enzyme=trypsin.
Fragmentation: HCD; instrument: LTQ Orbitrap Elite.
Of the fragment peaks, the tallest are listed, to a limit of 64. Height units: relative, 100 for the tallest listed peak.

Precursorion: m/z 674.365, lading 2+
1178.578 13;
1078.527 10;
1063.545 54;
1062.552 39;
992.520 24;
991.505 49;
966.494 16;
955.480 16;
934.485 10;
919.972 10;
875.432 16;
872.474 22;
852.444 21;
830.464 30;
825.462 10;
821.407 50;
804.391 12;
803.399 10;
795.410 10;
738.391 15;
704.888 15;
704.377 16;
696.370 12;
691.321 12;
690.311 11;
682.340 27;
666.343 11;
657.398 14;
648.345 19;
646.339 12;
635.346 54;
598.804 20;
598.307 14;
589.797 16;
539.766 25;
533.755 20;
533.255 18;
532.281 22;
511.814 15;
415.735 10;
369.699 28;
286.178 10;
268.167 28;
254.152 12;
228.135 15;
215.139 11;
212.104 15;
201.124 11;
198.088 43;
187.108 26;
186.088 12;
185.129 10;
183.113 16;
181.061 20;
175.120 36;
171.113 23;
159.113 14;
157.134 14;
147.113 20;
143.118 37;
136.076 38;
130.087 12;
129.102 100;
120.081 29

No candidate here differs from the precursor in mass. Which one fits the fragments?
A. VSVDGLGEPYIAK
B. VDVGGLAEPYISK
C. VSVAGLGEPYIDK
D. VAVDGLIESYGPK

Answer: C, VSVAGLGEPYIDK. Matching the b and y ions to the spectrum gives 4 for A, 1 for B, 8 for C and 4 for D.

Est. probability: 0.99
Labelled peaks: 129.102 y1-18, 130.087 y1-17, 136.076 imm. Y, 147.113 y1, 159.113 a2, 187.108 b2, 228.135 internal-VAG, 268.167 b3-18, 286.178 b3, 635.346 y5, 803.399 y7-18, 804.391 y7-17, 821.407 y7, 934.485 y8, 955.480 b10-18, 991.505 y9, 1062.552 y10